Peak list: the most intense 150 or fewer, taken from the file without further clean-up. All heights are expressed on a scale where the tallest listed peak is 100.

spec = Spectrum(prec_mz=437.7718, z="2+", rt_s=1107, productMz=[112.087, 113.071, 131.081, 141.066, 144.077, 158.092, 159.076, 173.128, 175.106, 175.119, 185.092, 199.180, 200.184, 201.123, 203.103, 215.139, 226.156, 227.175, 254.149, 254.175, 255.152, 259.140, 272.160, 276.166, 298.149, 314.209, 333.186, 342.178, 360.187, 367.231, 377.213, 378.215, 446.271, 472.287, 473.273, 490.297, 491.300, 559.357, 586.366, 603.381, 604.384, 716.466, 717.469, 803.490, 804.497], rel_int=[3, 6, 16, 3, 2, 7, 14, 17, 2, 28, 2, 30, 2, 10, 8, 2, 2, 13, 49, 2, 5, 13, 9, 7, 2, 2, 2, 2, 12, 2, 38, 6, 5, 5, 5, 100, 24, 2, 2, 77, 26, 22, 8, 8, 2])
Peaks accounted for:
Imm-R-NH3	112.087
a2	131.081
b2-H2O	141.066
y1-NH3	158.092
b2	159.076
int SL-CO	173.128
int TT-CO	175.106
y1	175.119
int TT-H2O	185.092
int LL-CO	199.180
int LL-CO isotope	200.184
int SL	201.123
int TT	203.103
int IT	215.139
int LL	227.175
b3-H2O	254.149
b3-H2O isotope	255.152
y2-NH3	259.140
b3	272.160
y2	276.166
int SLL	314.209
y3-NH3	360.187
b4-H2O	367.231
y3	377.213
y3 isotope	378.215
y4-H2O	472.287
y4-NH3	473.273
y4	490.297
y4 isotope	491.300
y5	603.381
y5 isotope	604.384
y6	716.466
y6 isotope	717.469
y7	803.490
y7 isotope	804.497
Leading candidate: ASLLITTR
Match probability: 0.99
Modified residues: none
Elemental formula: C38H71N11O12
Monoisotopic mass: 873.5284 Da
Mass error: +0.8 ppm
Share of listed intensity explained: 95%
Bond coverage: 7 of 7
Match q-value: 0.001
Source protein: NACHT, LRR and PYD domains-containing protein 3 (Nlrp3, Q8R4B8)
Location: 340-347
Protein's organism: Mus musculus

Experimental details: Material from Mus musculus was analysed. Proteins were cut into peptides with trypsin. Instrument: Q Exactive HF, HCD.